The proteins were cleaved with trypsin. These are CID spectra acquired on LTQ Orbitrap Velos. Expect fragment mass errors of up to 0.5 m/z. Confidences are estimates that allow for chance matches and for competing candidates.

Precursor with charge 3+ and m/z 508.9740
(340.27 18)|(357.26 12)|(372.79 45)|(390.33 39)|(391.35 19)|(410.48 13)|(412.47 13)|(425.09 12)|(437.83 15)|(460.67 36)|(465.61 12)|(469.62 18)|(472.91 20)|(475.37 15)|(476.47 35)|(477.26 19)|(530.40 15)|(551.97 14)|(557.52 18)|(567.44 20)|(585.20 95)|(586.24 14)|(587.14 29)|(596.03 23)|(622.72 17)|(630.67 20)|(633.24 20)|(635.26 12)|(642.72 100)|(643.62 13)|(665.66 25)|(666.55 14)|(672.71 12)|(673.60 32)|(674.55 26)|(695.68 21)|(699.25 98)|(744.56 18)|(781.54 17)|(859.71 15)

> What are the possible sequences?
KLDPLVDAGLLSKR
Assignment confidence: 99%

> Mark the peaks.
340.27 = b3-NH3, 357.26 = b3, 372.79 = y7++, 390.33 = y3, 567.44 = b5, 585.20 = y11++, 642.72 = y12++, 673.60 = y6, 699.25 = y13++, 744.56 = y7, 781.54 = b7, 859.71 = y8

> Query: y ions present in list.
y3, y6, y7, y8, y11, y12 and y13.

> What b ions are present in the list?
b3, b5 and b7.

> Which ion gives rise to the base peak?
The signal at m/z 642.72 is annotated y12++: the last 12 residues (DPLVDAGLLSKR), charge 2+.